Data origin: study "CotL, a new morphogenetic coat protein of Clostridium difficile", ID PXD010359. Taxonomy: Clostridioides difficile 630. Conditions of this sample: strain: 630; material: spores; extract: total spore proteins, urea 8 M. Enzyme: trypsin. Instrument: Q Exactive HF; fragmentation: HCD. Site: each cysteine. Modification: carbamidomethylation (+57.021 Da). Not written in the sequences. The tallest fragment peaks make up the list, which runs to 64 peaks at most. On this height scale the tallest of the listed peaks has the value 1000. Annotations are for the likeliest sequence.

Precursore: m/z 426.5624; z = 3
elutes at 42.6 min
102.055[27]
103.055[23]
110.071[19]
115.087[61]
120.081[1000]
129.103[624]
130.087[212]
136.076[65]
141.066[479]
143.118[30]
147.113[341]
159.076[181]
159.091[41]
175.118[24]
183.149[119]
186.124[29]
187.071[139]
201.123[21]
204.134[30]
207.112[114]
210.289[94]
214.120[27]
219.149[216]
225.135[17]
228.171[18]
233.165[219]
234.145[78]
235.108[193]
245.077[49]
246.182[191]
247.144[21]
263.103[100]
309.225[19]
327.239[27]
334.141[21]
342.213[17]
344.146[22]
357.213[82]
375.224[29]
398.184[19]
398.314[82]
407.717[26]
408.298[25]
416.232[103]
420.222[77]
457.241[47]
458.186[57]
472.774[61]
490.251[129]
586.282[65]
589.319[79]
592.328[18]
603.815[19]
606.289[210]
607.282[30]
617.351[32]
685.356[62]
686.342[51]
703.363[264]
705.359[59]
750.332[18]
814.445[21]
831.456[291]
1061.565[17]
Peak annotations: 102.06 is imm(E) | 120.08 is imm(F) | 129.10 is y1-H2O | 130.09 is y1-NH3 | 147.11 is y1 | 159.08 is a2 | 186.12 is int. NV-CO | 187.07 is b2 | 214.12 is int. NV | 228.17 is y2-H2O | 235.11 is int. DF-CO | 245.08 is int. DE | 246.18 is y2 | 263.10 is int. DF | 334.14 is b3 | 342.21 is int. KNV | 344.15 is int. VDE | 357.21 is y3-H2O | 375.22 is y3 | 407.72 is y7-NH3++ | 416.23 is y7++ | 457.24 is int. KNVD | 458.19 is int. NVDE | 472.77 is y8++ | 490.25 is y4 | 589.32 is y5 | 685.36 is y6-H2O | 686.34 is y6-NH3 | 703.36 is y6 | 831.46 is y7
Sequence: ADFIKNVDEVK
How sure: 99%
Chemical formula: C57H92N14O19; Intensity explained: 65%; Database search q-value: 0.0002; Protein: Peptidase, M16 family (CD630_26610, Q182Z5); Protein's organism: Clostridioides difficile; Observed mass: 1276.665 Da